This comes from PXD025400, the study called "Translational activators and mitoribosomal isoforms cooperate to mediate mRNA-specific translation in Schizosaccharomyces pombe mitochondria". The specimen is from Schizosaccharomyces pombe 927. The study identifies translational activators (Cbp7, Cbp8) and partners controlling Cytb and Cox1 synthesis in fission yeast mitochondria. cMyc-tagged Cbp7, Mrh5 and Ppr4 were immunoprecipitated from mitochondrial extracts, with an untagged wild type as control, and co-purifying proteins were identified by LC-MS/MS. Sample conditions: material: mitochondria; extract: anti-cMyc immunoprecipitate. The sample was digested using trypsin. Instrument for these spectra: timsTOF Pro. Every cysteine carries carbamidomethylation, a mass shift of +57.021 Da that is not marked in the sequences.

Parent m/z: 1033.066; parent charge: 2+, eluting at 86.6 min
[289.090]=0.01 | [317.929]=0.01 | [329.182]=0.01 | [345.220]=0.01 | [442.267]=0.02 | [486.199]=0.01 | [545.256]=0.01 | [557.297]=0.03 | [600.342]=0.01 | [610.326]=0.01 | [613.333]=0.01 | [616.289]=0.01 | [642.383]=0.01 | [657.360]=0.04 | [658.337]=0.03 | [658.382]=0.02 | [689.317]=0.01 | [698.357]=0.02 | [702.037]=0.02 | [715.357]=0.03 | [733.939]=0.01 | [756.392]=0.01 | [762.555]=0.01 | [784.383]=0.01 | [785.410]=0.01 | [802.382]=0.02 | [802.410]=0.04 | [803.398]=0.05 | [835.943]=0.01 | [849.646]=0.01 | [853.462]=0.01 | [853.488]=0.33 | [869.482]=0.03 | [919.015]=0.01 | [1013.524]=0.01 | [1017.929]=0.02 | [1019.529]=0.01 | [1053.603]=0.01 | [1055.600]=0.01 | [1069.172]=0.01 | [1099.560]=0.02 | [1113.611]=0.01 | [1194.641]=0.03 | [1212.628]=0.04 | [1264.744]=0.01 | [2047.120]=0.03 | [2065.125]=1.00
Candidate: GTAVIDTGSPISIPVGPGTLGR - 99%
Mods: none
Theoretical neutral mass: 2064.1215 Da
Share of listed intensity explained: 77%
Cleavages seen: 12 of 21
Precursor neutral mass: 2064.117 Da
Order taken from the database: G1-V4, P10-I11, P14-V15, P17-T19, L20-R22
Identified fragments: 345.220 is y3, 600.342 is y6, 657.360 is y7, 853.488 is y9, 1053.603 is y11, 329.182 is b4, 442.267 is b5, 557.297 is b6, 658.337 is b7, 715.357 is b8, 802.382 is b9, 1099.560 is b12, 1212.628 is b13, 784.383 is b9-H2O, 1194.641 is b13-H2O, 2065.125 is prec